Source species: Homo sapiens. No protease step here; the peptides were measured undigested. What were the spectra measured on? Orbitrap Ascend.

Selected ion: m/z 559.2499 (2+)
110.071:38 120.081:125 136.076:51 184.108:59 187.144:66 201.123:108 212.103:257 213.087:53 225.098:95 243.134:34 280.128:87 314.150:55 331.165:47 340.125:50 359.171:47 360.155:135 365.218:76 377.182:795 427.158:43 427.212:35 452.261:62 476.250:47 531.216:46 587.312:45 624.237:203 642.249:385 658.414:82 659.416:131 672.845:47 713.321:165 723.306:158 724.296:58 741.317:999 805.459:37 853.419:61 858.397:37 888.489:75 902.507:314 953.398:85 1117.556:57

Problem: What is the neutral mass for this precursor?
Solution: In daltons, 1116.485, from (m/z − 1.00728) × 2.

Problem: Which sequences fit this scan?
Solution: SHDSSQVPNF
Confidence: near certain

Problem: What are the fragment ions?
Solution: 280.128 [y2+ +NF]; 377.182 [y3+ +P]; 476.250 [y4+ +V]; 225.098 [b2+ +SH]; 340.125 [b3+ +D]; 427.158 [b4+ +S]; 642.249 [b6+ +SQ]; 741.317 [b7+ +V]; 359.171 [y3-H2O+]; 360.155 [y3-NH3+]; 624.237 [b6-H2O+]; 723.306 [b7-H2O+]; 724.296 [b7-NH3+]; 713.321 [a7+]; 184.108 [int. PN-CO]; 212.103 [int. PN]; 110.071 [imm(H)]; 120.081 [imm(F)]

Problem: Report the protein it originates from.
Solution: Metalloprotease TIKI1 (TRABD2A, Q86V40), residues 267 to 276.

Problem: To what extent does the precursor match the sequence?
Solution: Theory gives m/z 559.2491; the error is then +1.5 ppm.

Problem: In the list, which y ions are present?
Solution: y2, y3 and y4.